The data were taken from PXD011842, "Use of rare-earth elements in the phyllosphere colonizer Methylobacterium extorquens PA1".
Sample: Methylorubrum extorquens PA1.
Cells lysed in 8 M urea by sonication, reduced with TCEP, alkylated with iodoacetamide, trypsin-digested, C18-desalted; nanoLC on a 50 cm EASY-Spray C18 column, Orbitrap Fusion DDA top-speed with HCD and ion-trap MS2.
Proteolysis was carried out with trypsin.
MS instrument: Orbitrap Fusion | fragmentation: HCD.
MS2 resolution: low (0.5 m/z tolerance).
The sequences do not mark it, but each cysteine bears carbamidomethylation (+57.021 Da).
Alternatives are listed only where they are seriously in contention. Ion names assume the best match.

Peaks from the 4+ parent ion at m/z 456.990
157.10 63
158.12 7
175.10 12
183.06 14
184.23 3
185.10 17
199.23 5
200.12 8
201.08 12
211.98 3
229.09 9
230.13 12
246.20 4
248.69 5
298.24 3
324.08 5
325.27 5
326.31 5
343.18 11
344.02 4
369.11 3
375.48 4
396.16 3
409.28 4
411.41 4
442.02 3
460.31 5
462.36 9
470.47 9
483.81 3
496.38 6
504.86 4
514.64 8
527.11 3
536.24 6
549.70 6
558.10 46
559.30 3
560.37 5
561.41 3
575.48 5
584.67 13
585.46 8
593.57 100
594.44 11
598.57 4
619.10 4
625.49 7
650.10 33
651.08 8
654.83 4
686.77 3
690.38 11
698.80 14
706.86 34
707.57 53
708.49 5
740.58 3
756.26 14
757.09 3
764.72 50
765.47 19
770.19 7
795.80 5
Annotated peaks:
| m/z | ion |
|---|---|
| 593.57 | y10^2 |
| 157.10 | a2 or y1-H2O |
| 764.72 | y13^2 |
| 558.10 | y9^2 |
| 706.86 | y12^2 |
| 650.10 | y11^2 |
| 185.10 | b2 |
| 175.10 | y1 |
| 343.18 | y8^3 |
| 229.09 | y2-NH3 |
| 625.49 | y5 |
| 496.38 | y4 |
| 246.20 | y2 |
| 298.24 | b3 |
Proposed peptide: ALLDNLASMRDELHAR, 99%
PTMs: none; Formula: C76H129N25O25S; Theoretical neutral mass: 1823.9312 Da; Share of listed intensity explained: 52%; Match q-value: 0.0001; Species: Methylorubrum extorquens